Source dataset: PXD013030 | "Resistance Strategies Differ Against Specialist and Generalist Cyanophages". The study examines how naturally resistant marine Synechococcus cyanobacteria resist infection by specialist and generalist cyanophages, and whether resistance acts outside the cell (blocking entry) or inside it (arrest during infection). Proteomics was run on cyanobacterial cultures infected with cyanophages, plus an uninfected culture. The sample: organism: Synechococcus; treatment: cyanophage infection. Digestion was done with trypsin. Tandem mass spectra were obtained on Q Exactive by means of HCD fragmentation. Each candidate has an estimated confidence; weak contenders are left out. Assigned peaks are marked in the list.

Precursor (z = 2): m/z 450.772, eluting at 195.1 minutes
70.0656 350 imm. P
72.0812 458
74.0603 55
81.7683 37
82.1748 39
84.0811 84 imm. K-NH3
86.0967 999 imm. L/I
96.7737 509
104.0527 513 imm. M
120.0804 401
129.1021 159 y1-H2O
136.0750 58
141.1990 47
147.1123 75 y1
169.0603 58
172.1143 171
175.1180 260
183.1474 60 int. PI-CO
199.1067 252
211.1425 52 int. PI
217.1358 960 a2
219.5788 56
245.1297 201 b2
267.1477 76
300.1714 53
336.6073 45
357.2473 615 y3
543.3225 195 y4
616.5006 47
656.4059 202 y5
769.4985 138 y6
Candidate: MLLWPIK (very high)
Modified residues: none | Molecular formula: C45H73N9O8S | Calculated mass: 899.5303 Da | Matched intensity: 64% | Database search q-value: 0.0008